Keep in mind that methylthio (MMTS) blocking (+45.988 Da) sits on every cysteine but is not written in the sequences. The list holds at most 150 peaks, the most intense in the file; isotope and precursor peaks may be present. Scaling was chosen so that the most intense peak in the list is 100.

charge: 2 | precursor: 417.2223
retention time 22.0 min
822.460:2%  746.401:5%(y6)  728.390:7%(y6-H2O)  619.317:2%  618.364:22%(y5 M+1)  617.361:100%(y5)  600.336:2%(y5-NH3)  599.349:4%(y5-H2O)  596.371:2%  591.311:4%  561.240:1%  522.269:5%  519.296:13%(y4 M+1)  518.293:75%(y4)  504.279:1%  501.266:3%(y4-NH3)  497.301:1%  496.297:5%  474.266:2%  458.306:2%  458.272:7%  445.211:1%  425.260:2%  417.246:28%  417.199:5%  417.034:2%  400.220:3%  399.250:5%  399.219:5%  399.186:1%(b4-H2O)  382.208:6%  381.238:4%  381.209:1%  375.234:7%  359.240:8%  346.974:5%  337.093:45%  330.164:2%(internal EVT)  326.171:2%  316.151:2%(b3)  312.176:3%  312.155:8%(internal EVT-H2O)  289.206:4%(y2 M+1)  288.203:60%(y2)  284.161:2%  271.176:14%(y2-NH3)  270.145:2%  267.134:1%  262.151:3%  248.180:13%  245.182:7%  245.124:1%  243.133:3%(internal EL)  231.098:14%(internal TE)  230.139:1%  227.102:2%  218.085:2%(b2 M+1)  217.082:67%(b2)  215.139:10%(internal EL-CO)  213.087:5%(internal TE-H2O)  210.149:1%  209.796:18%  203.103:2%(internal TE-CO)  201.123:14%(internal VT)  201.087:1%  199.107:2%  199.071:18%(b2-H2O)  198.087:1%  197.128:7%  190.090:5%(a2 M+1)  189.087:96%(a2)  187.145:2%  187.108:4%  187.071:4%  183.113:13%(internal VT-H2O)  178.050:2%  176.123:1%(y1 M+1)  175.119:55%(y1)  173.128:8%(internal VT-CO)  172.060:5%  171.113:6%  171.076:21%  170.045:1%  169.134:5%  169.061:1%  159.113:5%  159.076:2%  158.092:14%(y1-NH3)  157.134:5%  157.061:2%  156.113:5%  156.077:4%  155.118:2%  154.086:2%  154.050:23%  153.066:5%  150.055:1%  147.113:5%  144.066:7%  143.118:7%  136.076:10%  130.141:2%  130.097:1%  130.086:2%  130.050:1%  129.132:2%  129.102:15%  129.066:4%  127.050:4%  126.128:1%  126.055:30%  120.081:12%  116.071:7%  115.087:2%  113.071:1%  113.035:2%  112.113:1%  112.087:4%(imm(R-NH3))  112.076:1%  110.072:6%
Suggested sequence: SEVTELR (prob. 75%)

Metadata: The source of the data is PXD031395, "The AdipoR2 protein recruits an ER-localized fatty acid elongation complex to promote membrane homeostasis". The study's record names Caenorhabditis elegans and Homo sapiens. Experimental condition: strain: HEK293; material: cells; genotype: HA::AdipoR2 stable expression; extract: anti-HA immunoprecipitate; method: Q Exactive HF, HCD. The protease here was trypsin. The experiment used HCD for fragmentation.